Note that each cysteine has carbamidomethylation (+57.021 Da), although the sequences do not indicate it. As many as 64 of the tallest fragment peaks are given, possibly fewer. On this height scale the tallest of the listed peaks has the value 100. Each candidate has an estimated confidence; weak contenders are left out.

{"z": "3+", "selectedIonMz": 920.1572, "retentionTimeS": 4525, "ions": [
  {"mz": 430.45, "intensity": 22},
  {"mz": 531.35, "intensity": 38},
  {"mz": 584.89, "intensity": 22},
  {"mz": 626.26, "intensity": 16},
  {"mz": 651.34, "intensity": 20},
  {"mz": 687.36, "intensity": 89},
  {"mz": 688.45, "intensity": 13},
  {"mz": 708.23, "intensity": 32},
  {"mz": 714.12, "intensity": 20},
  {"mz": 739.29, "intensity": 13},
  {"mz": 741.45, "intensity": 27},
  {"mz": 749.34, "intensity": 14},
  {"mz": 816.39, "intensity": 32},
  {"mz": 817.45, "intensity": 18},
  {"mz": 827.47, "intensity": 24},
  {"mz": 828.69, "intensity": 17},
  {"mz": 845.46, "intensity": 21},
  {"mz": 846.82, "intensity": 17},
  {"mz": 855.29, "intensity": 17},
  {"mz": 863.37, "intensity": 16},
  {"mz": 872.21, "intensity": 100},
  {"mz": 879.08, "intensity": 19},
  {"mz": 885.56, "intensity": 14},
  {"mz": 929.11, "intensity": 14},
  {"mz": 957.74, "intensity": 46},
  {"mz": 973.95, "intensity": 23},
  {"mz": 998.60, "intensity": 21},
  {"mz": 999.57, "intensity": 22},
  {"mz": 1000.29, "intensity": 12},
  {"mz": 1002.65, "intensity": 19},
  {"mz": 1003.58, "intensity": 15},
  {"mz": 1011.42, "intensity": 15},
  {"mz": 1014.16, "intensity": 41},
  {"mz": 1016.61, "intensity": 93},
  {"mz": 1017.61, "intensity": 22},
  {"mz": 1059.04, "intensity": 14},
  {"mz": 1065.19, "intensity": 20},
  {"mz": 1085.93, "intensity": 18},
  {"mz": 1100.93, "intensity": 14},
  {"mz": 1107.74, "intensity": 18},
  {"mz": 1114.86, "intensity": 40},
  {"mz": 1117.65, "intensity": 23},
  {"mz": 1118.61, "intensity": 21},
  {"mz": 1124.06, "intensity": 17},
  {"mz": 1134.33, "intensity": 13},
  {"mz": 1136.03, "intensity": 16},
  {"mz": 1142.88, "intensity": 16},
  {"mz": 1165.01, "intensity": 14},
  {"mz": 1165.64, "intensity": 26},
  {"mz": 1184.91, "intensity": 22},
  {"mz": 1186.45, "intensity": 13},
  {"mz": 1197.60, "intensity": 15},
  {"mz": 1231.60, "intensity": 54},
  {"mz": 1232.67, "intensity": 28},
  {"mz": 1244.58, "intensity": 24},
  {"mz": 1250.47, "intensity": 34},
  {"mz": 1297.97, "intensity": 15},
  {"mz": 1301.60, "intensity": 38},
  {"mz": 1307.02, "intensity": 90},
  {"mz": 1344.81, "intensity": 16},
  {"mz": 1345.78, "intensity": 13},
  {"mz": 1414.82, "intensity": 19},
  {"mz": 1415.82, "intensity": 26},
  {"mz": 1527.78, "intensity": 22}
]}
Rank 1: ILGSVDFLGNPMGLLNDVSEGVTGLIK [almost certain]
Chemical formula: C123H204N30O39S
Calculated monoisotopic mass: 2757.4623 Da
Backbone bonds with an ion: 17 of 26
Neutral mass: 2757.450 Da
Order taken from the database: I1-F7, P11-M12, V18-S19, G24-L25
Labelled peaks:
872.21: y(17)^2
1016.61: b(10)
1307.02: b(26)^2
687.36: y(7)
1231.60: y(12)
957.74: y(19)^2
1014.16: y(20)^2
1114.86: b(22)^2
531.35: y(5)
1301.60: b(13)
1250.47: b(25)^2
816.39: y(8)
708.23: b(14)^2
1232.67: y(12) isotope
1244.58: b(12)
827.47: b(8)-H2O
1117.65: y(11)
1017.61: b(10) isotope
1527.78: b(15)
845.46: b(8)
1118.61: y(11) isotope
1065.19: b(21)^2
651.34: b(13)^2
1414.82: b(14)
1002.65: y(10)
879.08: b(17)^2
1344.81: y(13)
1003.58: y(10) isotope
929.11: y(18)^2
1165.01: b(23)^2
1345.78: y(13) isotope
688.45: y(7) isotope

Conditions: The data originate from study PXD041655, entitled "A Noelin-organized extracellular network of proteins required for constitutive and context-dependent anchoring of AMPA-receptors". The study's record names Mus musculus and Rattus norvegicus. Enzyme: trypsin. Fragmentation | CID. Fragment m/z values are accurate only to about 0.5.